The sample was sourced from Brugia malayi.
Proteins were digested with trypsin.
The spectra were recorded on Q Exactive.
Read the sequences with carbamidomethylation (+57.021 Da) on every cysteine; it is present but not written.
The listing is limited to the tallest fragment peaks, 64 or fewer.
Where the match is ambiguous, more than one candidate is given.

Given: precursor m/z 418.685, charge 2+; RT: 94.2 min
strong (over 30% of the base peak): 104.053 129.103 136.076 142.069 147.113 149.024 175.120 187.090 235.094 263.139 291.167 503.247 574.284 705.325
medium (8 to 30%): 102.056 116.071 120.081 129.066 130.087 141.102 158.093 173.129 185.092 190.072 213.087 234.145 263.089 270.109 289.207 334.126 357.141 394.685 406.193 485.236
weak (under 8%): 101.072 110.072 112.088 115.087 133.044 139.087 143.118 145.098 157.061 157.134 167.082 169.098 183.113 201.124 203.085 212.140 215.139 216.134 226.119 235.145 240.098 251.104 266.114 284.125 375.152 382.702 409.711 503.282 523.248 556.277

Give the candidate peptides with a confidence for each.
1) MMAPDGSK	99%

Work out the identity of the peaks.
ion	m/z
y1	147.113
y2	234.145
y3	291.167
y4	406.193
y5	503.247
y6	574.284
y7	705.325
b2	263.089
b3	334.126
y1-H2O	129.103
y1-NH3	130.087
y2-H2O	216.134
y5-H2O	485.236
y6-H2O	556.277
a2	235.094
int(AP-CO)	141.102
int(AP)	169.098
int(PD-CO)	185.092
int(MA)	203.085
int(PD)	213.087
int(PDG)	270.109
int(APD)	284.125
int(PDGS)	357.141
imm. M	104.053